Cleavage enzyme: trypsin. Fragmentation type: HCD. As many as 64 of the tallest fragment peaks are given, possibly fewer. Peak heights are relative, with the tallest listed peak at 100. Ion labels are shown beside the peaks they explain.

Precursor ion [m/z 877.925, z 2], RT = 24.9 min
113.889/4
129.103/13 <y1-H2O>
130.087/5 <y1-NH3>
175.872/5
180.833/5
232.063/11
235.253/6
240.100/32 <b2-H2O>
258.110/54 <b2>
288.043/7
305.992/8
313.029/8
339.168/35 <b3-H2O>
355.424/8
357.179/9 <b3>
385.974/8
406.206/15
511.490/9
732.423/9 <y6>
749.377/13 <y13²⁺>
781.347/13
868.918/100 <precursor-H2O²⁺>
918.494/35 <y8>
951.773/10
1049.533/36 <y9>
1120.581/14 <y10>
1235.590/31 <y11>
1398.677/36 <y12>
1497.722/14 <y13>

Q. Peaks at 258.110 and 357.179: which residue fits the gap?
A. The distance between the peaks is 99.069, which fits the residue mass of valine (V), 99.068.

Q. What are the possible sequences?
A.
* EQVYDAMGEKEEAKK 99%

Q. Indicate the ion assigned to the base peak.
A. m/z 868.918 = precursor-H2O²⁺; the whole peptide after loss of water.

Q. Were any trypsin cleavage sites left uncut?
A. 2 skipped, after K10 and K14.